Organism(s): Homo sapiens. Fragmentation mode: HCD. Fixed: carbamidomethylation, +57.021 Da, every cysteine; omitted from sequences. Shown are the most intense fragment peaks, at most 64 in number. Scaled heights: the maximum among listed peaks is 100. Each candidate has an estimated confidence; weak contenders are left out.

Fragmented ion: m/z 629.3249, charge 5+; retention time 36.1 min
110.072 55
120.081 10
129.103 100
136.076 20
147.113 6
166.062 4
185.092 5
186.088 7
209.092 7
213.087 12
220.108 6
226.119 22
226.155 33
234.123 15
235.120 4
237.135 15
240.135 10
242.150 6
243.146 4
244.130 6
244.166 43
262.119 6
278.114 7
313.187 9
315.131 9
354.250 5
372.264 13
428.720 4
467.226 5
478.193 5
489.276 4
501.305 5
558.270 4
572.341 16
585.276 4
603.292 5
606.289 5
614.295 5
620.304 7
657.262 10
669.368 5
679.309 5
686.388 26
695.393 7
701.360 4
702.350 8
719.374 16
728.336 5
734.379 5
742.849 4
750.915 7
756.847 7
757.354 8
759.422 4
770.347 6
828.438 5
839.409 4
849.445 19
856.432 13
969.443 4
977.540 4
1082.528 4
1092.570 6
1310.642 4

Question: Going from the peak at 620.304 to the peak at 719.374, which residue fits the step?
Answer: With a residue mass of 99.068, valine (V) matches the gap of 99.070.

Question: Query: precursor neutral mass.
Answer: Computed: 3141.588 Da. Method: (m/z − 1.00728) × 5.

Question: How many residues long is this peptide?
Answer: Its length is 27 residues.

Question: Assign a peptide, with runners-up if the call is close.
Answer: KNFTEVHPDYGSHIQALLDKYNAEKPK
Match confidence: 99%

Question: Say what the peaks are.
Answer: 147.113 y1; 244.166 y2; 372.264 y3; 501.305 y4; 572.341 y5; 686.388 y6; 849.445 y7; 977.540 y8; 489.276 y8++; 1092.570 y9; 695.393 y12++; 759.422 y13++; 243.146 b2; 620.304 b5; 719.374 b6; 856.432 b7; 428.720 b7++; 756.847 b13++; 129.103 y1-H2O; 226.155 y2-H2O; 354.250 y3-H2O; 242.150 y4-H2O++; 750.915 y13-NH3++; 226.119 b2-NH3; 701.360 b6-H2O; 702.350 b6-NH3; 839.409 b7-NH3; 679.309 b12-H2O++; 828.438 a7; 185.092 int PD-CO; 186.088 int NA; 213.087 int PD; 234.123 int NF-CO; 235.120 int HP; 237.135 int VH; 244.130 int DK; 262.119 int NF; 278.114 int YN; 313.187 int IQA; 315.131 int NAE; 467.226 int TEVH; 478.193 int YNAE; 657.262 int PDYGSH; 110.072 imm(H); 120.081 imm(F); 136.076 imm(Y); 757.354 b13++ isotope

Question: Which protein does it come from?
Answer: Catalase (CAT, P04040), residues 480 to 506.

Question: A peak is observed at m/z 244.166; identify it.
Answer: m/z 244.166: y2, the last 2 residues (PK), charge 1+.

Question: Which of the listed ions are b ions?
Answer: b2, b5, b6, b7 and b13.